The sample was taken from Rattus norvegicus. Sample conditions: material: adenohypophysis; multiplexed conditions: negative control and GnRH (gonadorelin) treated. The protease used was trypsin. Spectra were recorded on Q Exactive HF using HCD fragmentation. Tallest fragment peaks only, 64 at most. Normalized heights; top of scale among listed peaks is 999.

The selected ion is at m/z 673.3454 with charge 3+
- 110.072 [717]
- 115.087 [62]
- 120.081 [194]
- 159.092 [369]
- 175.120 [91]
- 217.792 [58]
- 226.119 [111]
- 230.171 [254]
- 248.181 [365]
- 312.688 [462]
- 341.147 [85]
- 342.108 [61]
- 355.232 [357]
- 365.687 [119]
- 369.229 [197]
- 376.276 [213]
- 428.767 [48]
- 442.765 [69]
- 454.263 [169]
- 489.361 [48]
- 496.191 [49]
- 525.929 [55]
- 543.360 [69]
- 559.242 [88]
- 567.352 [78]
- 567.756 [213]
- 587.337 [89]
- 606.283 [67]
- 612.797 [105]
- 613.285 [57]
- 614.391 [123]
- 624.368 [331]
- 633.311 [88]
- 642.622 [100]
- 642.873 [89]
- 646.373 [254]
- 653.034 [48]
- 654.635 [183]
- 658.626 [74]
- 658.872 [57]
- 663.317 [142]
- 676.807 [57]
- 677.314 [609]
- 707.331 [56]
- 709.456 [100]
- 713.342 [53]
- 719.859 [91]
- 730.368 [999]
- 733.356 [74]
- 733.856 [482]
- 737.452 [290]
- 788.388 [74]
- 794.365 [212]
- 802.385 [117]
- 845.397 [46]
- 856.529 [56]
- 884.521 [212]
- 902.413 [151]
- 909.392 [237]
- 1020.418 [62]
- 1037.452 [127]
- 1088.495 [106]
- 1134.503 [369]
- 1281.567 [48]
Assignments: H immonium = 110.072; F immonium = 120.081; y1 = 175.120; tag ion = 230.171; b4^2 = 312.688; PQN[Deamidated] internal = 341.147; b5^2 = 369.229; b6^2 = 442.765; b2 = 454.263; y10-NH3^2 = 559.242; y10^2 = 567.756; y5 = 606.283; b4 = 624.368; y6 = 707.331; a5 = 709.456; b5 = 737.452; y7 = 794.365; a6 = 856.529; b6 = 884.521; y8 = 909.392; y9-NH3 = 1020.418; y9 = 1037.452; y10 = 1134.503; y11 = 1281.567
Peptide candidates:
* [TMT6plex]-SHLGIFPQN[Deamidated]STSETNR, probability 0.99
Modifications: a TMT 6/10/11-plex tag on the N-terminus and deamidation on N9
Theoretical neutral mass: 2017.0068 Da
Organism: Rattus norvegicus
Measured neutral mass: 2017.014 Da
Residues the ladder does not order: S1-H2, L3-G4, S12-N15